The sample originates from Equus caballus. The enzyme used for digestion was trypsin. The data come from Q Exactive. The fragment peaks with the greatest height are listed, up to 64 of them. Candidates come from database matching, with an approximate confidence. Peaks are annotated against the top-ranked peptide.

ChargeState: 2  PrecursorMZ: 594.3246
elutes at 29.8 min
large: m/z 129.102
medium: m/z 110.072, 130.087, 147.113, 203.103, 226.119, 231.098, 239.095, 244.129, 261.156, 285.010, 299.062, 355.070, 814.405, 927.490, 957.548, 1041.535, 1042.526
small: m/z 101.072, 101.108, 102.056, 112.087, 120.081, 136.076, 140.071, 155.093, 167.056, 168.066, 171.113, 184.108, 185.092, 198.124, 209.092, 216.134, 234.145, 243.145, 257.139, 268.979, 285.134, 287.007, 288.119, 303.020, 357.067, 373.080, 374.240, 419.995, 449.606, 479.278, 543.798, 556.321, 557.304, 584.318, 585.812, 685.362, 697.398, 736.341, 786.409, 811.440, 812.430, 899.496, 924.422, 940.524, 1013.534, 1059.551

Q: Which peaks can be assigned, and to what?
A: {"y1 +K": 147.11, "y2 +N": 261.16, "y3 +I": 374.24, "y9": 1059.55, "b2 +KD": 244.13, "b7": 814.41, "b8 +I": 927.49, "b9 +N": 1041.54, "y1-18": 129.10, "y1-17": 130.09, "y2-18": 243.15, "y9-17": 1042.53, "b2-18": 226.12, "a1": 101.11, "a2": 216.13, "a7": 786.41, "a8": 899.50, "a9": 1013.53, "prec-17^2": 585.81, "imm. Q": 101.07, "imm. E": 102.06}

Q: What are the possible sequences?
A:
1) KDNKQEAINK, almost certain, 99%

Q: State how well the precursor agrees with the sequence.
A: The deviation from the calculated m/z of 594.3226 is +3.4 ppm.

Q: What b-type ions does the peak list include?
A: b2, b7, b8 and b9.

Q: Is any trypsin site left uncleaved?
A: It contains 2, located after K1 and K4.

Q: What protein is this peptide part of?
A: Beta-defensin (A0A3Q2HBB8), residues 77 to 86.